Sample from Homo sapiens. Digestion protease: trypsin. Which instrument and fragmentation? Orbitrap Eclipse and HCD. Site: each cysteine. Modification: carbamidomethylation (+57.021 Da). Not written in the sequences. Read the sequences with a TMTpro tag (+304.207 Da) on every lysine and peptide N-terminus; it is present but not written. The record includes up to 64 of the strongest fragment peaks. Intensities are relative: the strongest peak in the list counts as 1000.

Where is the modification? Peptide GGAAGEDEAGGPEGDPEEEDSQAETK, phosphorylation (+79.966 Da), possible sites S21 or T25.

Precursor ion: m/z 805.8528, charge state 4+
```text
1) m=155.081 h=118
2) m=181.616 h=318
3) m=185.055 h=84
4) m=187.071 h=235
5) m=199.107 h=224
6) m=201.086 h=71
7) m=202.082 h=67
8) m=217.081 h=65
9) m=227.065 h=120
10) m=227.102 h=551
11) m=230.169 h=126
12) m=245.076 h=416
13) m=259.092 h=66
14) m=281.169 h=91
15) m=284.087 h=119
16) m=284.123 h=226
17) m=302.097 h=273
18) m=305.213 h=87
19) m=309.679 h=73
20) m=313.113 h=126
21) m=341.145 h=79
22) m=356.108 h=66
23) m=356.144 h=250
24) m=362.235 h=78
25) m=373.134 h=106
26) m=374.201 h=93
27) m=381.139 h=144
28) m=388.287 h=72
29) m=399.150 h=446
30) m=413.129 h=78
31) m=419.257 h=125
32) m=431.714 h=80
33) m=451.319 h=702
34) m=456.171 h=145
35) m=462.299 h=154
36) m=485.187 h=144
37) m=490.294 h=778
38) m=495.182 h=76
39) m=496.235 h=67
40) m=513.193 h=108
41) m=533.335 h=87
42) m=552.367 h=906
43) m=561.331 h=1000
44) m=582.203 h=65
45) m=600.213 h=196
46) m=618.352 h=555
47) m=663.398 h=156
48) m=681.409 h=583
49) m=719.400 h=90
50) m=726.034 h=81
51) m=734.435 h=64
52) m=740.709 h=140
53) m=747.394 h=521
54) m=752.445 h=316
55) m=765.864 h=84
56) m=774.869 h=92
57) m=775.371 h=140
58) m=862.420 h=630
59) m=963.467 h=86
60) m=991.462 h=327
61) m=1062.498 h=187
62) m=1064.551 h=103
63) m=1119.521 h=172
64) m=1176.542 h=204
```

The peptide is GGAAGEDEAGGPEGDPEEEDS[Phospho]QAETK; the site is S21. Evidence: y2 at 552.367, y3 at 681.409 and y4 at 752.445. Fits S21. Does not fit T25.

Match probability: 0.99
Labelled peaks: 451.319 (y1); 552.367 (y2); 681.409 (y3); 752.445 (y4); 362.235 (b1); 419.257 (b2); 490.294 (b3); 561.331 (b4); 618.352 (b5); 747.394 (b6); 862.420 (b7); 991.462 (b8); 1062.498 (b9); 1119.521 (b10); 1176.542 (b11); 663.398 (y3-H2O); 734.435 (y4-H2O); 1064.551 (y7-H3PO4); 774.869 (y11-H3PO4++); 462.299 (a3); 533.335 (a4); 719.400 (a6); 963.467 (a8); 155.081 (internal GP); 187.071 (internal GE); 199.107 (internal PE-CO); 201.086 (internal EA); 217.081 (internal ED-CO); 227.065 (internal ED-H2O); 227.102 (internal PE); 245.076 (internal ED); 259.092 (internal EE); 284.087 (internal GED-H2O); 284.123 (internal GPE); 302.097 (internal GED); 341.145 (internal GGPE); 356.144 (internal PEE); 373.134 (internal AGED); 399.150 (internal PEGD); 485.187 (internal PEEE); 600.213 (internal PEEED); 305.213 (tag ion); 775.371 (y11-H3PO4++ 13C)